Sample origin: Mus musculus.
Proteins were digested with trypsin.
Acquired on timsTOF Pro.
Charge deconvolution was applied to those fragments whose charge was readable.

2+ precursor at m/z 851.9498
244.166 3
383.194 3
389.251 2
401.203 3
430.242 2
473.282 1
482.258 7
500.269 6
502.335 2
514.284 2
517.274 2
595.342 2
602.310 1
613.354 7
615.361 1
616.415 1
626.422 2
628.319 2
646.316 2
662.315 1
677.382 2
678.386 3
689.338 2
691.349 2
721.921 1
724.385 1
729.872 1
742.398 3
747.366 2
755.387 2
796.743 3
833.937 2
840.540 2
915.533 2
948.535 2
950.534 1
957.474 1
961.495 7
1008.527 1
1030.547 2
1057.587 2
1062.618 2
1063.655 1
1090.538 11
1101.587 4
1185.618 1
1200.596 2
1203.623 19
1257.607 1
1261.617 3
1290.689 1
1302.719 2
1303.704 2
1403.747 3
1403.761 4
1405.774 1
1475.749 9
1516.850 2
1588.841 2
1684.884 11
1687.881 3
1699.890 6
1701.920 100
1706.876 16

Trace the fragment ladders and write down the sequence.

Given a precursor m/z of 851.9498 and a charge of 2+, the neutral mass equals 1701.885 Da.

y series (read from the C-terminus; start 19.018, water plus a proton):
y2 244.166: +225.148 = maybe K + P; order not shown
y3 430.242: +186.076 = W
y4 517.274: +87.032 = S
y5 646.316: +129.042 = E
y6 747.366: +101.050 = T
y ion 961.495: +214.129 = maybe L/I + T; order not shown
y ion 1090.538: +129.043 = E
y ion 1203.623: +113.085 = L/I
y ion 1403.747: +200.124 = maybe L/I + S, or T + V; order not shown
Subtract the last y ion from the whole peptide (MH+): 299.15 = maybe L/I + W; order not shown

b ladder (N-terminus first), start = proton (1.007):
b ion 401.203: +400.196 = a gap, not read here
b ion 500.269: +99.066 = V
b ion 613.354: +113.085 = L/I
b ion 742.398: +129.044 = E
b ion 1057.587: +315.189 = a gap, not read here

Given the precursor mass, the b ion at 401.203 and the y ion at 1403.747 break bonds that are 101.05 apart: T

Partial sequence: [299.15 Da]TVLE[214.129 Da]TESW[225.148 Da]. L = Leu or Ile.

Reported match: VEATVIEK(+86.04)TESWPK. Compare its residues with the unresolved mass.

VEA accounts for the 299.15 gap (calc. 299.148).
K(+86.04) accounts for the 214.129 gap (calc. 214.132).
PK accounts for the 225.148 gap (calc. 225.148).
The peptide's calculated mass is 1701.883 Da.

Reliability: 90%
Annotation: 1203.623 is y9; 1090.538 is y8; 961.495 is y7; 613.354 is b6; 482.258 is b5-H2O; 500.269 is b5; 383.194 is b4-H2O; 401.203 is b4; 742.398 is b7; 1403.747 is y11; 244.166 is y2; 1057.587 is b9; 646.316 is y5; 517.274 is y4; 595.342 is b6-H2O; 430.242 is y3; 747.366 is y6; 602.310 is y9++; 1185.618 is y9-H2O; 724.385 is b7-H2O